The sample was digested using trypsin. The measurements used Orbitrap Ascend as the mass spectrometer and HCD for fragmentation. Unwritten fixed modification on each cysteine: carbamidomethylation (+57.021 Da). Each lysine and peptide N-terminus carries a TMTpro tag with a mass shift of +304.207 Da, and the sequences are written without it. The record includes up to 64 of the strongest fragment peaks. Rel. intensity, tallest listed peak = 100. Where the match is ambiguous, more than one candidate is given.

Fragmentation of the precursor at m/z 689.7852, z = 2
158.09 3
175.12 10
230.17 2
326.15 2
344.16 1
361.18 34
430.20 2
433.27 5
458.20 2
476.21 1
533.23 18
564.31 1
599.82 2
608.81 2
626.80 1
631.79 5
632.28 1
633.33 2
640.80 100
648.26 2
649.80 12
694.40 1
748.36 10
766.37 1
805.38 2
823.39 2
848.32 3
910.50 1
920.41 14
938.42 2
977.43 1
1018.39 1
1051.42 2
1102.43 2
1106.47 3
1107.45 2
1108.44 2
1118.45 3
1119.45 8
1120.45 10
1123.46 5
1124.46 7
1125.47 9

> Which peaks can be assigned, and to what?
175.12 -> y_1; 361.18 -> y_3; 476.21 -> y_4; 533.23 -> y_5; 648.26 -> y_6; 433.27 -> b_1; 564.31 -> b_2; 1018.39 -> b_6; 158.09 -> y_1-NH3; 344.16 -> y_3-NH3; 458.20 -> y_4-H2O; 848.32 -> y_8-H3PO4; 633.33 -> b_3-H3PO4; 748.36 -> b_4-H3PO4; 805.38 -> b_5-H3PO4; 920.41 -> b_6-H3PO4; 977.43 -> b_7-H3PO4; 1106.47 -> b_8-H3PO4; 640.80 -> parent-H3PO4^2

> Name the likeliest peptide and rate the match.
QMS[+79.9663]DGDGER
Assignment confidence: almost certain, 99%
Other candidates: nothing close

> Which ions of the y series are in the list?
y1, y3, y4, y5 and y6.